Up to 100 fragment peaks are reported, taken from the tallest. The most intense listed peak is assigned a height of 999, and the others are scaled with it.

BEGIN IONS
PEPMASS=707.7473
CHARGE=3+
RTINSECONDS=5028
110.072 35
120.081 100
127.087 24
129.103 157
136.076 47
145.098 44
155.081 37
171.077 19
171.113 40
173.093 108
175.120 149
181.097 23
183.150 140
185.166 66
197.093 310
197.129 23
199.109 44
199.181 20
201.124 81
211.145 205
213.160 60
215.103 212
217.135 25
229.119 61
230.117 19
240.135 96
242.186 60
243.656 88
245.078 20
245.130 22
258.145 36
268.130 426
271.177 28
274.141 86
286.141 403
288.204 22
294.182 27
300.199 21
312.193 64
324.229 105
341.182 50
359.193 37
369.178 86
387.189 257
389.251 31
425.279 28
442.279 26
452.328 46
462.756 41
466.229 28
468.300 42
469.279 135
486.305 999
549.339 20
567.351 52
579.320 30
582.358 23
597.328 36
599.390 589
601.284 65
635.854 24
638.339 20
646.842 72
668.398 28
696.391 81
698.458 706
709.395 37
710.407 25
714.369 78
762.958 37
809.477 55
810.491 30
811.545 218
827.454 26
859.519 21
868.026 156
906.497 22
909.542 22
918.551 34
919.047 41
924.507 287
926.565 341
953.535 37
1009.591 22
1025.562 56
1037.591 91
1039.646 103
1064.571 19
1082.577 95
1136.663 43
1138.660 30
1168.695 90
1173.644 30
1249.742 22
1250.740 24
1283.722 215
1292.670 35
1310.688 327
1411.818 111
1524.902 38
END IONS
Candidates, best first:
1. ATP[Oxidation]TPLLKDELDIVIPTIR (90%)
Modified residues: oxidation on P3
Chemical formula: C96H165N23O30
Explained intensity: 82%
Bonds covered: 16 of 18
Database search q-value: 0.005
Precursor neutral mass: 2120.220 Da
Residues the ladder does not order: A1-T2, P5-L6
Peaks accounted for:
a2: 145.098
b2-H2O: 155.081
TP-CO internal: 171.113
b2: 173.093
y1: 175.120
TP-H2O internal: 181.097
PL-CO internal: 183.150
IV-CO internal: 185.166
TP[Oxidation]-H2O internal: 197.093
TP internal: 199.109
LD-CO internal: 201.124
PL internal: 211.145
IV internal: 213.160
TP[Oxidation] internal: 215.103
LD internal: 229.119
LK internal: 242.186
y4++: 243.656
DE internal: 245.078
a3: 258.145
b3-H2O: 268.130
y2-NH3: 271.177
b3: 286.141
y2: 288.204
TPL-H2O internal: 294.182
y5++: 300.199
TPL internal: 312.193
PLL internal: 324.229
a4: 359.193
b4-H2O: 369.178
b4: 387.189
y3: 389.251
TPLL internal: 425.279
PLLK internal: 452.328
b5-H2O: 466.229
y4-H2O: 468.300
y4-NH3: 469.279
y4: 486.305
PLLKD internal: 567.351
b6-H2O: 579.320
y5-NH3: 582.358
b6: 597.328
y5: 599.390
b12-H2O++: 646.842
PLLKDE internal: 696.391
y6: 698.458
b7: 710.407
y13++: 762.958
y14-H2O++: 810.491
y7: 811.545
y15-NH3++: 859.519
y15++: 868.026
y8-NH3: 909.542
y16++: 918.551
y16++ isotope: 919.047
y8: 926.565
b9: 953.535
y9: 1039.646
b10-H2O: 1064.571
b10: 1082.577
y10: 1168.695
y11: 1283.722
b12-H2O: 1292.670
b12: 1310.688
y12: 1411.818
y13: 1524.902

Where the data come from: Protease for the digest: trypsin. Fragmentation was carried out by HCD.